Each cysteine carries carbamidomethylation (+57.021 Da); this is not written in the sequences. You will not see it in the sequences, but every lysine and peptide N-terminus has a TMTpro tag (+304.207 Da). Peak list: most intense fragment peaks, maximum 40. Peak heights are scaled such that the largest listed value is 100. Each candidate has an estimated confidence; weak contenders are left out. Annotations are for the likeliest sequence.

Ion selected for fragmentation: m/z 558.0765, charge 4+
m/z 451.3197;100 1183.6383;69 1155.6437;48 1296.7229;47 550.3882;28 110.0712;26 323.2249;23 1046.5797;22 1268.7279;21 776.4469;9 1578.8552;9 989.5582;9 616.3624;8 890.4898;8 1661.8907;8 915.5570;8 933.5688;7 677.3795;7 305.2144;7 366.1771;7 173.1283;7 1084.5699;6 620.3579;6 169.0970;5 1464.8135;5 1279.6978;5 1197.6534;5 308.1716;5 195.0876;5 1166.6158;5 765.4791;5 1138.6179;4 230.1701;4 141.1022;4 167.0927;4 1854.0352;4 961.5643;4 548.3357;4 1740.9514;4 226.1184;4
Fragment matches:
451.3197	y(1) +K
550.3882	y(2) +V
765.4791	y(5) +GGT
933.5688	y(7) +PA
548.3357	b(3) +VGS
776.4469	b(5) +LD
890.4898	b(6) +N
989.5582	b(7) +V
1046.5797	b(8) +G
1183.6383	b(9) +H
1296.7229	b(10) +L
1464.8135	b(12) +PA
1578.8552	b(14) +GG
915.5570	y(7)-H2O
1166.6158	b(9)-NH3
1279.6978	b(10)-NH3
1661.8907	b(15)-H2O
961.5643	a(7)
1155.6437	a(9)
1268.7279	a(10)
141.1022	int(PA-CO)
167.0927	int(GH-CO)
169.0970	int(PA)
195.0876	int(GH)
226.1184	int(PAG)
308.1716	int(GHL)
110.0712	imm H
305.2144	whole tag
ID: VGSLDNVGHLPAGGTVK (confidence 99%)
Formula: C86[13C]14H167N23[15N]4O29; Share of listed intensity explained: 85%; Backbone bonds with an ion: 11 of 16; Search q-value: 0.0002; Protein match: Microtubule-associated protein 4 (Map4, Q5M7W5); Location: 976-992; Measured neutral mass: 2228.277 Da; Residues whose order the peaks leave open: V1-S3, L4-D5, P11-A12

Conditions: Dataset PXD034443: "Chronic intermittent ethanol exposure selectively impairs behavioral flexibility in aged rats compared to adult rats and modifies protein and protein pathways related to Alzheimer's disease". The analysed material came from Rattus norvegicus. The sample: material: hippocampus; time: aged (70 weeks old at start); tmt mix: ethanol gavage and water gavage rats; fraction: 8. Enzyme used for proteolysis: trypsin. The peptides were measured on Q Exactive HF.